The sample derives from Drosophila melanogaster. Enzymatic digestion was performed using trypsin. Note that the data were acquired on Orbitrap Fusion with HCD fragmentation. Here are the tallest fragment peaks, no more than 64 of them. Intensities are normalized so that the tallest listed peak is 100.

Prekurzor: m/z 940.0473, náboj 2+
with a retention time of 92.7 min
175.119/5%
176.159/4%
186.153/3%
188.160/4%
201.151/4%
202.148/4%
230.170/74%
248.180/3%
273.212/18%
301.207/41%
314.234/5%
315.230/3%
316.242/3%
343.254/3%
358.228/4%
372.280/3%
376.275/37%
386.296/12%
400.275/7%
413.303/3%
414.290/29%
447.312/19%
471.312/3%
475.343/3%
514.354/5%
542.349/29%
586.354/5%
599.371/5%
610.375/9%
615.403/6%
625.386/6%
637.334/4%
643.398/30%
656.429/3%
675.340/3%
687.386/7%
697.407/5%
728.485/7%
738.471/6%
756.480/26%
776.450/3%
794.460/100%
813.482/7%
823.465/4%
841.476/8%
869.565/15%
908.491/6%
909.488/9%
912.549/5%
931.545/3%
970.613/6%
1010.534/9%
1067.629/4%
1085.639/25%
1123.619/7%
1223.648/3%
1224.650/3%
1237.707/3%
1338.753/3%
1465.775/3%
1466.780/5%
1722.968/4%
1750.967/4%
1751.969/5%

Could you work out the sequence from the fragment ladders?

Converting the precursor at m/z 940.0473 (2+) to neutral mass gives 1878.080 Da.

With water plus a proton (19.018) as the starting point, the y ladder from the C-terminus reads:
y1 376.275: +357.257 = K(+229.16)
y2 447.312: +71.037 = A
y3 610.375: +163.063 = Y
y4 697.407: +87.032 = S
y5 794.460: +97.053 = P
y6 909.488: +115.028 = D
y7 1010.534: +101.046 = T
y8 1123.619: +113.085 = L/I
Remaining mass between the last y ion and MH+: 755.47 = a gap of unknown composition

b series from the N-terminal end, starting value H+ (1.007):
b1 301.207: +300.200 = A with the terminal +229.16
b2 414.290: +113.083 = L/I
b3 542.349: +128.059 = Q
b4 643.398: +101.049 = T
b5 756.480: +113.082 = L/I
b6 869.565: +113.085 = L/I
b7 970.613: +101.048 = T
b8 1085.639: +115.026 = D

The matched sequence, (+229.16)-AIQTLLTDPSYAK(+229.16), has a theoretical mass of 1878.087 Da. The steps do not tell L from I, so the letters chosen there are not shown by the ladders.

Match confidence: secure, 99%
Marked peaks: 376.275 y1, 447.312 y2, 610.375 y3, 697.407 y4, 794.460 y5, 909.488 y6, 1010.534 y7, 1123.619 y8, 301.207 b1, 414.290 b2, 542.349 b3, 643.398 b4, 756.480 b5, 869.565 b6, 970.613 b7, 1085.639 b8, 776.450 y5-H2O, 625.386 b4-H2O, 738.471 b5-H2O, 1067.629 b8-H2O, 273.212 a1, 386.296 a2, 514.354 a3, 615.403 a4, 728.485 a5, 230.170 whole tag